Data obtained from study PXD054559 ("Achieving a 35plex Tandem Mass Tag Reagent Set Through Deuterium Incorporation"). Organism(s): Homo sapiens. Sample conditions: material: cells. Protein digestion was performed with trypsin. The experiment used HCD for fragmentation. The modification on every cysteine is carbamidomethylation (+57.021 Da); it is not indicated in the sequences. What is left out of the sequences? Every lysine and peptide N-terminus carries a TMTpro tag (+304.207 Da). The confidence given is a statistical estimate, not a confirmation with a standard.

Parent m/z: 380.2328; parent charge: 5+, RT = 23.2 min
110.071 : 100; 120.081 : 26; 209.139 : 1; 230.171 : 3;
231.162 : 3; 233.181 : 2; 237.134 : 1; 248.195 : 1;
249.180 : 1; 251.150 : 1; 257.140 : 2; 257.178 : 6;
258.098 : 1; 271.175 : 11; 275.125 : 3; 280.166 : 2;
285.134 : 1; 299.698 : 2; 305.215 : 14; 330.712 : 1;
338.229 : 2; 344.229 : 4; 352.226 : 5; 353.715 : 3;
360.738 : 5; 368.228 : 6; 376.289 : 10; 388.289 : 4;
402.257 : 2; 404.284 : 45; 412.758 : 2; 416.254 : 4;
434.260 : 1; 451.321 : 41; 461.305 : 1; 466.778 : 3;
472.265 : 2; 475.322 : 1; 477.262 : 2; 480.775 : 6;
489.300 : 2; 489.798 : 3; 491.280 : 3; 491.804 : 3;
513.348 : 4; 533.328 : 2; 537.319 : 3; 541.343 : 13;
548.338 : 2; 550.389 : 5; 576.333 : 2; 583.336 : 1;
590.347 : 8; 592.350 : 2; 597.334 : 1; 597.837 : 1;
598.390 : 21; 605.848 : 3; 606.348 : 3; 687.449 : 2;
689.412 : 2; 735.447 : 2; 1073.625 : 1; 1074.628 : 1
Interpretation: RLEQELHHVK
P(correct): 99%
Modified residues: only the fixed ones; Precursor error: +4.5 ppm; Explained intensity: 49%; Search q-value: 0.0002; Source protein: Mirror-image polydactyly gene 1 protein (MIPOL1, Q8TD10); Residues: 279-288; Protein's organism: Homo sapiens; Order not shown by the fragments: L2-E3
Explained peaks: [(110.071, "Imm-H"), (209.139, "int HV-CO"), (231.162, "b1 2+"), (237.134, "int HV"), (251.150, "int LH"), (275.125, "int HH"), (305.215, "whole tag"), (344.229, "y3 2+"), (352.226, "b3 2+"), (412.758, "y4 2+"), (416.254, "b4 2+"), (451.321, "y1"), (472.265, "b5-NH3 2+"), (480.775, "b5 2+"), (537.319, "b6 2+"), (550.389, "y2"), (597.334, "b7-NH3 2+"), (597.837, "b7-NH3 2+ isotope"), (605.848, "b7 2+"), (606.348, "b7 2+ isotope"), (687.449, "y3"), (1073.625, "b6"), (1074.628, "b6 isotope")]